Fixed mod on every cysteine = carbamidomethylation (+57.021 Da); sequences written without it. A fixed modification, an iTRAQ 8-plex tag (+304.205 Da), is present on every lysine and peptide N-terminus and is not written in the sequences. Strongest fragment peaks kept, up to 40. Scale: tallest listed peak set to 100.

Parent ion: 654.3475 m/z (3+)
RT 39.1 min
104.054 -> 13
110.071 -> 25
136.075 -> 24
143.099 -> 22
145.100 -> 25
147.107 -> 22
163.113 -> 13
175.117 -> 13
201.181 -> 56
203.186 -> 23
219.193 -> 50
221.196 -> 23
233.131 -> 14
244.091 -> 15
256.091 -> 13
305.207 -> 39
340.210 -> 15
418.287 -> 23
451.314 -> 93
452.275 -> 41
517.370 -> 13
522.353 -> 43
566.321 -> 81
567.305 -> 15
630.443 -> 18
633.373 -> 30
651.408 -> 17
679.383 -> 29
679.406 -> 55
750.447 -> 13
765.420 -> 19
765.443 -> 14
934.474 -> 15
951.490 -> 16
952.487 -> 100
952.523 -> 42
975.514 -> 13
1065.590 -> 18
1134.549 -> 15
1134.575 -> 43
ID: FNIASDLMDQAK
ID confidence: 99%
Modifications: only the fixed ones | Elemental formula: C72[13C]14H141N21[15N]2O26S | Calculated mass: 1960.0549 Da | Bonds covered: 9 of 11 | Organism: Arachis hypogaea
Peaks accounted for:
ion	m/z
imm(M)	104.05
int DQ	244.09
y1	451.31
b1	452.28
y2	522.35
b2	566.32
a3	651.41
b3	679.41
b4	750.45
y4	765.44
b6	952.49
b7	1065.59

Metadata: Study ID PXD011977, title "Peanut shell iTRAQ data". Species: Arachis hypogaea. The sample: run type: fraction series; material: shell; extract: high-pH reversed-phase peptide fraction; itraq channels: mixed treatment conditions. The digestion used trypsin. Data acquired on TripleTOF 5600.